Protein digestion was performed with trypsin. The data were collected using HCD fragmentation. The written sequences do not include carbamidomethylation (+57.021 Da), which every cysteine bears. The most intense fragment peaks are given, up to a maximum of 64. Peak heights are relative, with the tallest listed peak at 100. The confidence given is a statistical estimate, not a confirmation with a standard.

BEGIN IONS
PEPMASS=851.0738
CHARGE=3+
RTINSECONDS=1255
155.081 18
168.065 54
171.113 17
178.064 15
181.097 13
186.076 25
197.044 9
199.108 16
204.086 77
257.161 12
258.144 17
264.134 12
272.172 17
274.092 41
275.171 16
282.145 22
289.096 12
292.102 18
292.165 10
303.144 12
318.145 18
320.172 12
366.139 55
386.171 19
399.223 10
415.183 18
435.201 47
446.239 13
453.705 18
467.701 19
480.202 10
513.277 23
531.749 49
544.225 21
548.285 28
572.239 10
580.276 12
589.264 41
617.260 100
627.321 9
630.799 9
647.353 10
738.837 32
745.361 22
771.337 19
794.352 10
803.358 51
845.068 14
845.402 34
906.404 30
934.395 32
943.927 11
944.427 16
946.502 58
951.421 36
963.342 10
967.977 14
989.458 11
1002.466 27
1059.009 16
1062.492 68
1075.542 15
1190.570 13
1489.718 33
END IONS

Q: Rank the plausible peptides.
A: YRCHPGYKPTTDEPTTVICQK (near certain)

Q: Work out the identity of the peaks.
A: {"internal-PG": 155.08, "internal-PT-CO": 171.11, "internal-PT-H2O": 181.10, "internal-PT": 199.11, "y2-H2O": 257.16, "y2-NH3": 258.14, "y2": 275.17, "internal-CQ": 289.10, "internal-YK": 292.17, "b2-NH3": 303.14, "internal-PGY": 318.15, "b2": 320.17, "b6^2+": 386.17, "internal-PTTV": 399.22, "internal-PTTD": 415.18, "y3": 435.20, "internal-PGYK": 446.24, "b7^2+": 467.70, "b3": 480.20, "b8^2+": 531.75, "internal-PTTDE": 544.23, "y4": 548.29, "b9^2+": 580.28, "a4": 589.26, "b4": 617.26, "b10^2+": 630.80, "y5": 647.35, "b12^2+": 738.84, "y13^2+": 745.36, "b6": 771.34, "b13-H2O^2+": 794.35, "b13^2+": 803.36, "precursor-H2O^3+": 845.07, "precursor-NH3^3+": 845.40, "a7": 906.40, "b7": 934.40, "b16-H2O^2+": 943.93, "b16-H2O^2+ M+1": 944.43, "y8": 946.50, "y17^2+": 967.98, "b17^2+": 1002.47, "b18^2+": 1059.01, "b8": 1062.49, "y9": 1075.54, "y10": 1190.57, "y13": 1489.72}